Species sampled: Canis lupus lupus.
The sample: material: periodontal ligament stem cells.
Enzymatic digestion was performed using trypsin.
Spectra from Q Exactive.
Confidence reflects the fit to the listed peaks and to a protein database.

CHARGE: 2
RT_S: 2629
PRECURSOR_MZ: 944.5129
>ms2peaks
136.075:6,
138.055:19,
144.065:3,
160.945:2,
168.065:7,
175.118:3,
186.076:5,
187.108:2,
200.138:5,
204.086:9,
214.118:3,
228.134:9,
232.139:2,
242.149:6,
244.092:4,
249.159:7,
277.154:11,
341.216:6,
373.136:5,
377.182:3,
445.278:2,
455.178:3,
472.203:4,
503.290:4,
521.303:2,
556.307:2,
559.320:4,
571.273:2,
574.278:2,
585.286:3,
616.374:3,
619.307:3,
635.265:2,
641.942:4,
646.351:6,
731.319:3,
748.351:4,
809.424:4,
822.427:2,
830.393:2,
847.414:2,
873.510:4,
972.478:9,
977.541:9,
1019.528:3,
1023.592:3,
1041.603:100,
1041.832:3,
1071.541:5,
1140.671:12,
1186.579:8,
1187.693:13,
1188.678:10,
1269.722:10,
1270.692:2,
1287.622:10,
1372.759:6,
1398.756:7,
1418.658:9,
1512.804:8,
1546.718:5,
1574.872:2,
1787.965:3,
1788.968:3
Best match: LYVNEEVPAGSIITGIGR, probability 99%
Calculated mass: 1887.0102 Da
Precursor mass error: +0.6 ppm
Matched intensity: 53%
Cleavages seen: 11 of 17
Protein match: Methylcrotonoyl-CoA carboxylase beta chain, mitochondrial (MCCC2, A0A8C0M6Y4)
Position in protein: 108-125
Precursor neutral mass: 1887.011 Da
Stretches of unproven order: L1-Y2, P8-A9, G10-I12, T14-I16
Ions assigned:
| m/z | ion |
|---|---|
| 136.075 | immonium Y |
| 175.118 | y1 |
| 214.118 | VN internal |
| 228.134 | GIG internal |
| 232.139 | y2 |
| 244.092 | NE internal |
| 249.159 | a2 |
| 277.154 | b2 |
| 373.136 | NEE internal |
| 377.182 | YVN internal |
| 472.203 | VNEE internal |
| 503.290 | y5 |
| 521.303 | y11 2+ |
| 616.374 | y6 |
| 619.307 | b5 |
| 731.319 | b6-NH3 |
| 748.351 | b6 |
| 830.393 | b7-NH3 |
| 847.414 | b7 |
| 873.510 | y9 |
| 1023.592 | y11-H2O |
| 1041.603 | y11 |
| 1140.671 | y12 |
| 1269.722 | y13 |
| 1398.756 | y14 |
| 1512.804 | y15 |